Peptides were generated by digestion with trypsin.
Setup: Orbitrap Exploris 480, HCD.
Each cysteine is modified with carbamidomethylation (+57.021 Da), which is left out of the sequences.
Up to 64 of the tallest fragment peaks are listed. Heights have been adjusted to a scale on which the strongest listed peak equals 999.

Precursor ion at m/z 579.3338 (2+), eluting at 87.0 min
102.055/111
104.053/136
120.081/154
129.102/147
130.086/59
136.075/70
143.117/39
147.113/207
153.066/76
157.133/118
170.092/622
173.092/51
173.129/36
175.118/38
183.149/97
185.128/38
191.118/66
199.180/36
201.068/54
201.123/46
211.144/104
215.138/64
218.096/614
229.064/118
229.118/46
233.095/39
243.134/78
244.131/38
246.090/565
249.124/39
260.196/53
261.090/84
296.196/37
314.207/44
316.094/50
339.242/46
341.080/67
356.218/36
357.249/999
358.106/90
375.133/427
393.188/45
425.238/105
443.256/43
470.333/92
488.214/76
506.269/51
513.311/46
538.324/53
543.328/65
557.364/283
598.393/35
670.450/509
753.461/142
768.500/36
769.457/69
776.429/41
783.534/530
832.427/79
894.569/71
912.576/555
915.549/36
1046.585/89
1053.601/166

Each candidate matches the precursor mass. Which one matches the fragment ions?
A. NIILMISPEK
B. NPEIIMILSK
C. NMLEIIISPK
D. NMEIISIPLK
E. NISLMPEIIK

Candidate D. Tally of matched b and y ions: 1 for A, 1 for B, 6 for C, 11 for D and 2 for E.

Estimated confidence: 99%
Fragment annotation: 102.055 imm. E, 104.053 imm. M, 129.102 y1-H2O, 130.086 y1-NH3, 147.113 y1, 173.129 IS-CO internal, 183.149 IP-CO internal, 201.123 IS internal, 211.144 IP internal, 215.138 EI-CO internal, 218.096 a2, 229.064 b2-NH3, 233.095 ME-CO internal, 243.134 EI internal, 246.090 b2, 260.196 y2, 261.090 ME internal, 296.196 IIS-H2O internal, 314.207 IIS internal, 356.218 EII internal, 357.249 y3, 358.106 b3-NH3, 375.133 b3, 470.333 y4, 488.214 b4, 513.311 y9-H2O++, 557.364 y5, 670.450 y6, 783.534 y7, 894.569 y8-H2O, 912.576 y8